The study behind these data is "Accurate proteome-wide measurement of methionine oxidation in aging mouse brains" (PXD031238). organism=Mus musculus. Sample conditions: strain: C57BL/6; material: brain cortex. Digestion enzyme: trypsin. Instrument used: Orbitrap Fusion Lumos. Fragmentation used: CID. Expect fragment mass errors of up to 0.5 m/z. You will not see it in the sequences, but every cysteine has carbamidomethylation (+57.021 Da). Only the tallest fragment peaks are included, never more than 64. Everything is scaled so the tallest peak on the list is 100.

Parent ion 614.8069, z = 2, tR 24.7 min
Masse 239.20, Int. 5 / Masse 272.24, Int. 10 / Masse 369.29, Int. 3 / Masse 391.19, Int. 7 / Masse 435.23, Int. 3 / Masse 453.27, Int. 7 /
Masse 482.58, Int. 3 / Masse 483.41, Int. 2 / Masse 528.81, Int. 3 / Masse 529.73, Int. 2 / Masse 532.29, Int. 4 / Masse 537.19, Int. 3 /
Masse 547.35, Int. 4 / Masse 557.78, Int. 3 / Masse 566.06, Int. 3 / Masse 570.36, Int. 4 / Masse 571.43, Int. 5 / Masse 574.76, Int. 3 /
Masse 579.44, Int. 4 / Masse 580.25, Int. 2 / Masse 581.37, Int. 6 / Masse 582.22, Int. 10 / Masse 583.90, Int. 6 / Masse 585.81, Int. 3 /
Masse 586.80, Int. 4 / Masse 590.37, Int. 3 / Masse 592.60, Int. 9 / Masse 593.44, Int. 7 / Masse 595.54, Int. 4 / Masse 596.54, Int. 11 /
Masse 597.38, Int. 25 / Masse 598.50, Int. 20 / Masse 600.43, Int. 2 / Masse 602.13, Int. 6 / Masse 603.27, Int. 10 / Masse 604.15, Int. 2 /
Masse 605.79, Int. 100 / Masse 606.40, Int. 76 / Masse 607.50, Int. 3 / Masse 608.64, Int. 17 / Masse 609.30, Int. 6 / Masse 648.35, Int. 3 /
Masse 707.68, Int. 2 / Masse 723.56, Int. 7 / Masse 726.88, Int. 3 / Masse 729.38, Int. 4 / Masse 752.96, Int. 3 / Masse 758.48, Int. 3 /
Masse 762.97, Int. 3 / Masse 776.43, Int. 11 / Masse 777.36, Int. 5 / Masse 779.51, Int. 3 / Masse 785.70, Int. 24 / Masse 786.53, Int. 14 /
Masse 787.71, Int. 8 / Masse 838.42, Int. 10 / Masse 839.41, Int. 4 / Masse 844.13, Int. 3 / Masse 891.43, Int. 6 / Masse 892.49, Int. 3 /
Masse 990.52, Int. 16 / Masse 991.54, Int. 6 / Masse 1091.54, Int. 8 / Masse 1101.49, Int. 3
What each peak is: b2+ 239.20 | y4+ 391.19 | b4-H2O+ 435.23 | b4+ 453.27 | y5+ 547.35 | b5+ 581.37 | prec-H2O++ 605.79 | y6+ 648.35 | y7-H2O+ 758.48 | y7+ 776.43 | y7+ isotope 777.36 | b7+ 838.42 | b7+ isotope 839.41 | y8+ 891.43 | y8+ isotope 892.49 | y9+ 990.52 | y9+ isotope 991.54 | y10+ 1091.54
Candidate sequences:
1. HTVDQTRPGAF (0.99)
Share of listed intensity explained: 37%
Protein match: Prolow-density lipoprotein receptor-related protein 1 (Lrp1, Q91ZX7)
Species: Mus musculus
Precursor neutral mass: 1227.599 Da
Specificity: one end was not made by the enzyme